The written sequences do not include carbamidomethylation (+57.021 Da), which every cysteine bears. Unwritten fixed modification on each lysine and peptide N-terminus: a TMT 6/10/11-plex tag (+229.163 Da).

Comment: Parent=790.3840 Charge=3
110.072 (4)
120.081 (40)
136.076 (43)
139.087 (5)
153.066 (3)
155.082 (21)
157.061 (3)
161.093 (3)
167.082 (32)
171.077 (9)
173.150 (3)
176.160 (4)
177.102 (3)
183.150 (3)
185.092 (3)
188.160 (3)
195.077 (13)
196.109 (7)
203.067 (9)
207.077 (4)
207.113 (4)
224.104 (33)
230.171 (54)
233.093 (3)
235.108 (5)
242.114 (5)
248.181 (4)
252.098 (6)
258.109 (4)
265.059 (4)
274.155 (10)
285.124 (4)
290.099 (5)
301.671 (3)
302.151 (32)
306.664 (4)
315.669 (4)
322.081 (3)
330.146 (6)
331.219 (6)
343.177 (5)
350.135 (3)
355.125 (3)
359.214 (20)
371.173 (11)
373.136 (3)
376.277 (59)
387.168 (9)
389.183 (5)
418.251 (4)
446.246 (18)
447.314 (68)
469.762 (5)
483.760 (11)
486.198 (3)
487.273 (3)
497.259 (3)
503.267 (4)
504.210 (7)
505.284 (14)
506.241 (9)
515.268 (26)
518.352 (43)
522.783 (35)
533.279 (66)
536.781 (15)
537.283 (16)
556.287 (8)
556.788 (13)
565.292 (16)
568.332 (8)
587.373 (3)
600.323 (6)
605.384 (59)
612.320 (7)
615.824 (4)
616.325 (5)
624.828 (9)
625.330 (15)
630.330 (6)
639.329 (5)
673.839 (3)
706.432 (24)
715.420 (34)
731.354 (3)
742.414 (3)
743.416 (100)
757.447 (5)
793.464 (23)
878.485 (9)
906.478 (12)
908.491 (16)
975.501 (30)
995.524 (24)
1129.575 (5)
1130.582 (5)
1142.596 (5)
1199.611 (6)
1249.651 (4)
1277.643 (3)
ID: ESSPLYS(ph)PGFSDSTSAAK
ID confidence: 0.99
Modified residues: phosphorylation on S7
Precursor error: +2.5 ppm
Explained intensity: 71%
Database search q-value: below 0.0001
From protein: Microtubule-associated protein 1B (Map1b, P14873)
Species: Mus musculus
Ion assignments:
120.081 imm. F
136.076 imm. Y
155.082 int. PG
167.082 int. SP-H2O
185.092 int. SP
203.067 int. SD
207.113 int. FS-CO
230.171 whole tag
235.108 int. FS
265.059 int. S(ph)P
290.099 int. SDS
302.151 int. PGF
322.081 int. S(ph)PG
331.219 a1+
350.135 int. FSD
359.214 b1+
376.277 y1+
389.183 int. PGFS
418.251 a2+
446.246 b2+
447.314 y2+
504.210 int. PGFSD
505.284 a3+
515.268 b3-H2O+
518.352 y3+
533.279 b3+
587.373 y4-H2O+
605.384 y4+
612.320 b4-H2O+
630.330 b4+
706.432 y5+
715.420 a5+
743.416 b5+
793.464 y6+
878.485 a6+
906.478 b6+
908.491 y7+
975.501 b7-H3PO4+
995.524 y8+
1129.575 b9-H3PO4+
1130.582 b9-H3PO4+ 13C
1142.596 y9+
1199.611 y10+

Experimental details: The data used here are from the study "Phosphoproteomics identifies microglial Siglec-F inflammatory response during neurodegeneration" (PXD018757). Species: Mus musculus. The sample: method: TMT labelled, phosphopeptide enrichment, LC-MS/MS. Protease used: trypsin. Fragmentation | HCD.